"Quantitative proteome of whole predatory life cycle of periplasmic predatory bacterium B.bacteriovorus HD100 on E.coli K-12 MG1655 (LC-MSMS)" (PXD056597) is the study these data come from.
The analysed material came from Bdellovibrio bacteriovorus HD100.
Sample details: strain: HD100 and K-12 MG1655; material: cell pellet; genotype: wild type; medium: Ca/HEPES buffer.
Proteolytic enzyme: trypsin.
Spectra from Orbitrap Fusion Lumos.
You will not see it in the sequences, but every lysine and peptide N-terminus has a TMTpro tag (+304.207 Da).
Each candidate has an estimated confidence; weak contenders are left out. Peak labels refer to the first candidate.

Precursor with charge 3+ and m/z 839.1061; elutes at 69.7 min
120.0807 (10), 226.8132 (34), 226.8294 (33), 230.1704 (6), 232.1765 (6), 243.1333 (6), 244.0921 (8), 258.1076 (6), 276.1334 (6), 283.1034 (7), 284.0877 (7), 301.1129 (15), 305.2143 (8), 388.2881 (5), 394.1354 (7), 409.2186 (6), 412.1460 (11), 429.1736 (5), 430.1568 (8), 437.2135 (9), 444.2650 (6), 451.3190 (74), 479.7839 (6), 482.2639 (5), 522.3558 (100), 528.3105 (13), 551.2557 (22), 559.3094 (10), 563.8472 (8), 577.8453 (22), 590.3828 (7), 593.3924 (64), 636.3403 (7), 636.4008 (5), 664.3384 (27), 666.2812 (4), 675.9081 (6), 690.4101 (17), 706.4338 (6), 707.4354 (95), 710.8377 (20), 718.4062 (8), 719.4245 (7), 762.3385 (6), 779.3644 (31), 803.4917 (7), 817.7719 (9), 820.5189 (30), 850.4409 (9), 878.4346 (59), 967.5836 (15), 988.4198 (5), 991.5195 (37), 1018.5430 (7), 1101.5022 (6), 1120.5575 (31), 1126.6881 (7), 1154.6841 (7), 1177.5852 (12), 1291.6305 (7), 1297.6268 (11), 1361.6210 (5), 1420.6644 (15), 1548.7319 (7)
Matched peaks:
305.2143	cleaved tag
444.2650	b5²⁺
479.7839	b6²⁺
528.3105	b7²⁺
577.8453	b8²⁺
675.9081	b10²⁺
817.7719	prec-CH4SO³⁺
988.4198	y8-CH4SO
1101.5022	y9-CH4SO
1126.6881	a8
1154.6841	b8
1297.6268	y11-CH4SO
1361.6210	y11
Potential peptides:
1. RISPEAPVPVLEVEEEDM[Oxidation]R: 0.90
Formula: C102[13C]7H180N26[15N]2O37S
Calculated mass: 2514.2960 Da
Backbone bonds with an ion: 5 of 18
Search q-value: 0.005
From protein: ADP-heptose synthase (rfaE, Q6MPW9)
Precursor neutral mass: 2514.296 Da
Order not shown by the fragments: R1-E5, P9-V10, L11-R19